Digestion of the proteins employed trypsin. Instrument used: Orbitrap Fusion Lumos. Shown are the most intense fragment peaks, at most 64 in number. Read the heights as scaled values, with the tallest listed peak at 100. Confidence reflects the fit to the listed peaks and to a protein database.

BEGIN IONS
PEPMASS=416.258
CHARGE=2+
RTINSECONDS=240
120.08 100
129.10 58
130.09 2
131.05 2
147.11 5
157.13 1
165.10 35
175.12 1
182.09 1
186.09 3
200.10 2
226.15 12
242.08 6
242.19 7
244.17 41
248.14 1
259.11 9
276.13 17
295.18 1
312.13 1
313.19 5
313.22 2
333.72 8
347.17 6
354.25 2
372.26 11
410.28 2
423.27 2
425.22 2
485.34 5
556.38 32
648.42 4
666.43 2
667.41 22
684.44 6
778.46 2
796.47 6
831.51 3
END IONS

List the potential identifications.
1. FQALKPK: firm

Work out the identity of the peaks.
y1 (147.11); y2 (244.17); y3 (372.26); y4 (485.34); y5 (556.38); y6 (684.44); b2 (276.13); b3 (347.17); y1-H2O (129.10); y1-NH3 (130.09); y2-H2O (226.15); y3-H2O (354.25); y6-NH3 (667.41); b2-NH3 (259.11); a2 (248.14); precursor (831.51); int QA (200.10); int LK (242.19); int QAL (313.19); int ALK (313.22); int ALKP (410.28); immonium F (120.08)

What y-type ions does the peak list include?
y1, y2, y3, y4, y5 and y6.